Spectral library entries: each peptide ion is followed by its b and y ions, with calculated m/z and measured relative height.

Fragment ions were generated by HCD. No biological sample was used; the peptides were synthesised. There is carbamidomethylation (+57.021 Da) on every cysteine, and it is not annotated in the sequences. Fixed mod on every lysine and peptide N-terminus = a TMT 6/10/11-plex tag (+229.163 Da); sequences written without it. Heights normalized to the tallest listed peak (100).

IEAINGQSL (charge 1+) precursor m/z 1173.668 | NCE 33
343.254 29 b1
472.297 67 b2
518.257 2 y5
543.334 100 b3
631.341 1 y6
656.418 73 b4
770.461 42 b5
827.482 21 b6
955.541 33 b7
1042.573 18 b8

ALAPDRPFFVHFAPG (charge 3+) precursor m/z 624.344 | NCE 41
173.092 100 y2
244.129 9 y3
301.207 14 b1
414.291 13 b2
427.258 9 b6 2+
485.328 18 b3
549.319 12 b8 2+
622.853 52 b9 2+
672.387 55 b10 2+
697.408 9 b5
740.917 22 b11 2+
1244.699 2 b9
1343.767 4 b10

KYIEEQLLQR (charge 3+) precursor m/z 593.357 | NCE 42
175.119 97 y1
294.218 43 b1 2+
303.178 17 y2
375.749 48 b2 2+
416.262 17 y3
432.291 35 b3 2+
496.813 45 b4 2+
529.346 20 y4
561.334 66 b5 2+
587.428 15 b1
625.363 100 b6 2+
657.404 28 y5
681.905 17 b7 2+
750.491 7 b2
786.447 25 y6
802.477 12 b9 2+
915.489 26 y7
992.618 5 b4
1028.573 11 y8
1121.661 6 b5
1191.637 12 y9
1249.719 5 b6

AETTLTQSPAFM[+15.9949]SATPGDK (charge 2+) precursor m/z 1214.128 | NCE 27
376.276 75 y1
430.250 12 b2
531.298 6 b3
632.345 19 b4
645.377 100 y4
745.429 25 b5
746.425 38 y5
846.477 19 b6
904.494 12 y7
974.536 25 b7
1061.568 38 b8
1366.687 12 y11

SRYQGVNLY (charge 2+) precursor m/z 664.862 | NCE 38
182.081 10 y1
295.165 7 y2
317.202 2 b1
382.716 4 b4 2+
411.227 9 b5 2+
460.761 16 b6 2+
473.303 3 b2
517.783 100 b7 2+
574.325 17 b8 2+
636.367 2 b3
764.425 3 b4
821.447 6 b5
920.515 8 b6
1034.558 21 b7